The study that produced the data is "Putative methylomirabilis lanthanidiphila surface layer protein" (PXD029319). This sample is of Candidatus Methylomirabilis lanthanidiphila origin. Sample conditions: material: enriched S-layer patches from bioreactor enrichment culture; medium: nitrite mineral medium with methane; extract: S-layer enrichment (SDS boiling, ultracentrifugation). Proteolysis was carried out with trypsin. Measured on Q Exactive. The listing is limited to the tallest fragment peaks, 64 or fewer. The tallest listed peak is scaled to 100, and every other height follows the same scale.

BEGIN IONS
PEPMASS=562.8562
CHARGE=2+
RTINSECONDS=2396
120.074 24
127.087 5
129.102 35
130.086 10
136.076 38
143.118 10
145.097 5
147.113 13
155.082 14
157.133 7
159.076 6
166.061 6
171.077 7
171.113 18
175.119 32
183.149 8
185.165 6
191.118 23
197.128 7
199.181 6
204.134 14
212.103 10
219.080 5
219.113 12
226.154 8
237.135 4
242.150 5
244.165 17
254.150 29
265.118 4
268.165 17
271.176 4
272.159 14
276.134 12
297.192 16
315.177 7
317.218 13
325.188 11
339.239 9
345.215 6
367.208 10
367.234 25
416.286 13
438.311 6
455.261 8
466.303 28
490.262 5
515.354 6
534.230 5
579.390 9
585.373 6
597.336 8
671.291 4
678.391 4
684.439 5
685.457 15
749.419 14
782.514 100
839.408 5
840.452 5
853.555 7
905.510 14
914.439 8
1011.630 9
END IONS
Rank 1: IGTAPGLVVIGK (confident, 99%)
PTMs: none; Calculated mass: 1123.6965 Da; Share of listed intensity explained: 49%; Protein match: IPTL-CTERM protein sorting domain-containing protein (MELA_00855, A0A564ZIL9); Residues: 194-205; Neutral mass: 1123.698 Da
Annotation: y1 147.113; y2 204.134; y3 317.218; y4 416.286; y5 515.354; y7 685.457; y8 782.514; y9 853.555; b2 171.113; b3 272.159; y1-H2O 129.102; y1-NH3 130.086; b3-H2O 254.150; b4-H2O 325.188; a2 143.118; a3 244.165; int. PGL 268.165; int. PGLV 367.234; int. PGLVV 466.303; int. PGLVVI 579.390